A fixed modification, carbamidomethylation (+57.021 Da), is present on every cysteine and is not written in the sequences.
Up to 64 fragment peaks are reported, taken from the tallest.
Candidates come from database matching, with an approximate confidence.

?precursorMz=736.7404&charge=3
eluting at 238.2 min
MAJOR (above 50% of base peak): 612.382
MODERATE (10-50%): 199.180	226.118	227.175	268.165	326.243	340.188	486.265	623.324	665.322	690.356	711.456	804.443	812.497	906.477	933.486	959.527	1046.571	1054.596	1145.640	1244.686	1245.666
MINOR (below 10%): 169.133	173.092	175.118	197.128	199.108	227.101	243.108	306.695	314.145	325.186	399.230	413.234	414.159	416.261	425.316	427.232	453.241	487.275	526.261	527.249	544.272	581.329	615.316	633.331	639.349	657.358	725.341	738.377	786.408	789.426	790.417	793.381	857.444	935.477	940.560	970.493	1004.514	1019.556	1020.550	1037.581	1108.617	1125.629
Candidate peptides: {"TASGNILAQNLANQTVPVQIR": 0.99}
Error: -1.3 ppm
Intensity explained: 40%
Source protein: Transcription factor Sp4 (SP4, Q02446)
Protein positions: 214-234
Observed mass: 2207.199 Da
Stretches of unproven order: T1-A2, S3-I6, A8-N10, P17-V18, Q19-I20
Peaks accounted for:
175.118 → y1
416.261 → y3
612.382 → y5
306.695 → y5^2
711.456 → y6
812.497 → y7
940.560 → y8
1054.596 → y9
1125.629 → y10
173.092 → b2
544.272 → b6
657.358 → b7
970.493 → b10
399.230 → y3-17
1037.581 → y9-17
1108.617 → y10-17
414.159 → b5-17
526.261 → b6-18
527.249 → b6-17
639.349 → b7-18
314.145 → int. AQN
325.186 → int. PVQ
427.232 → int. LAQN
Probably co-isolated: LIADVGLVGFPNAGK (2+), giving b2 227.175, y5 486.265, y6 633.331, y7 690.356, y8 789.426, y10 959.527

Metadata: The sample was taken from Homo sapiens. Experimental condition: strain: K562; treatment: none (nuclear proteome); extract: nuclear extract, FASP digest; method: label-free, SAX fractionation; fraction: SAX pH 11. The proteins were cleaved with trypsin. The data were collected using HCD fragmentation.